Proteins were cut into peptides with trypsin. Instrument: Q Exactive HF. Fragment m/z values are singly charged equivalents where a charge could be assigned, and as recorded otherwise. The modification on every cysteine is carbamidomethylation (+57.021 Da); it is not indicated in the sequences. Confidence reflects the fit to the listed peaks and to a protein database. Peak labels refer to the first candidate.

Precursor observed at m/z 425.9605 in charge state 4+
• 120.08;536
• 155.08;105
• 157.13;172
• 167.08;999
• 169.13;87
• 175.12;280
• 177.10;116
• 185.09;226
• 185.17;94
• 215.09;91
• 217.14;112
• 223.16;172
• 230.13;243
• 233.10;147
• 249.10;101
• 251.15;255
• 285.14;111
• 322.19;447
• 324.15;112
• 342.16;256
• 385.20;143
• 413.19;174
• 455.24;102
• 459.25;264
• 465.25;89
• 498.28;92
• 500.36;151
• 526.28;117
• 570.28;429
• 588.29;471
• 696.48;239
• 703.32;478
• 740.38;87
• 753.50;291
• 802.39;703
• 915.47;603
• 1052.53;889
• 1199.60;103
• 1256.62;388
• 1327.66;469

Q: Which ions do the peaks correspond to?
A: 175.12 y1 | 322.19 y2 | 459.25 y3 | 230.13 y3²⁺ | 588.29 y4 | 703.32 y5 | 802.39 y6 | 915.47 y7 | 1052.53 y8 | 1199.60 y9 | 1256.62 y10 | 1327.66 y11 | 570.28 y4-H2O | 233.10 a2 | 223.16 int. HL-CO | 251.15 int. HL | 285.14 int. FH | 342.16 int. GFH | 413.19 int. AGFH | 455.24 int. GFHL | 465.25 int. HLVD | 120.08 immonium F

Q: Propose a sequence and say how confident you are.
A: EMLAGFHLVDEHFR [confident, 99%]

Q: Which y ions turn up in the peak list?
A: y1, y2, y3, y4, y5, y6, y7, y8, y9, y10 and y11.